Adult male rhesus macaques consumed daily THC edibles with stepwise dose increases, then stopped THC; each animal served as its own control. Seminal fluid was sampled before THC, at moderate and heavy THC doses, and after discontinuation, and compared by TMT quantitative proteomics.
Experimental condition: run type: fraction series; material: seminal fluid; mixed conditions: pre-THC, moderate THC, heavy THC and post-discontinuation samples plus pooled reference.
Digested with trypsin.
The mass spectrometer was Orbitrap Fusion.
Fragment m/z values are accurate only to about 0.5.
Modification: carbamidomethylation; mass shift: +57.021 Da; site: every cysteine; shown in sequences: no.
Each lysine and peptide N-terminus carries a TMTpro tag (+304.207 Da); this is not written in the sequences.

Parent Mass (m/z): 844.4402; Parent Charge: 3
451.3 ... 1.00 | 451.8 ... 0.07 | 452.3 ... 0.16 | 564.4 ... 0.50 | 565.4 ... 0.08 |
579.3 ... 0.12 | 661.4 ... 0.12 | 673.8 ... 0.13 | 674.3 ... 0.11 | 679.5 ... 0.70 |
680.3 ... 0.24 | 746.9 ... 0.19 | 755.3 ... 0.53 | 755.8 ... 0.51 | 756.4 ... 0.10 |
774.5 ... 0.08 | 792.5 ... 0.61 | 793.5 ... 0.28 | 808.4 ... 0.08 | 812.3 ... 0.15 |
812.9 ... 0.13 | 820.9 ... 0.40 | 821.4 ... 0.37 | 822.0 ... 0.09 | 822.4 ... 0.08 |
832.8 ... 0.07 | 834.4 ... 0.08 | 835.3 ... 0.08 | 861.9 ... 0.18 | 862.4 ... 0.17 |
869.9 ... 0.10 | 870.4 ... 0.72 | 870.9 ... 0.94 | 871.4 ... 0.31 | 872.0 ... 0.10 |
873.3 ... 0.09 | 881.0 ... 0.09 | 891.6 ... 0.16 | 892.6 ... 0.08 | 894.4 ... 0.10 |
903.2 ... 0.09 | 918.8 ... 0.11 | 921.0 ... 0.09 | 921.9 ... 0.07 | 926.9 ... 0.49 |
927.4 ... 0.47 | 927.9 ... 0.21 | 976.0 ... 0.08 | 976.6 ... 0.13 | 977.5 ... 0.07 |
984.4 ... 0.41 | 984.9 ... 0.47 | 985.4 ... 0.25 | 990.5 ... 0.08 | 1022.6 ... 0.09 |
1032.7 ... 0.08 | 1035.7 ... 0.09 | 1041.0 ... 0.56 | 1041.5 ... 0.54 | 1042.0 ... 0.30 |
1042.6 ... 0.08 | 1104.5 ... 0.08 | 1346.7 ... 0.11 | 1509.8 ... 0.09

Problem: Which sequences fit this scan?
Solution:
#1 YNSGTYNNQYMVLDLK, probability 99%

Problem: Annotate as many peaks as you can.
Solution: 451.3 is y1, 564.4 is y2, 565.4 is y2 isotope, 661.4 is y3-H2O, 673.8 is b9^2+, 679.5 is y3, 680.3 is y3 isotope, 755.3 is b10^2+, 774.5 is y4-H2O, 792.5 is y4, 793.5 is y4 isotope, 820.9 is b11^2+, 870.4 is b12^2+, 891.6 is y5, 892.6 is y5 isotope, 926.9 is b13^2+, 984.9 is b14^2+, 990.5 is b6, 1022.6 is y6, 1032.7 is y15^2+, 1041.0 is b15^2+, 1104.5 is b7, 1346.7 is b9, 1509.8 is b10

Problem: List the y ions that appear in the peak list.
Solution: y1, y2, y3, y4, y5, y6 and y15.

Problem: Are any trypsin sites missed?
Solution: It has none.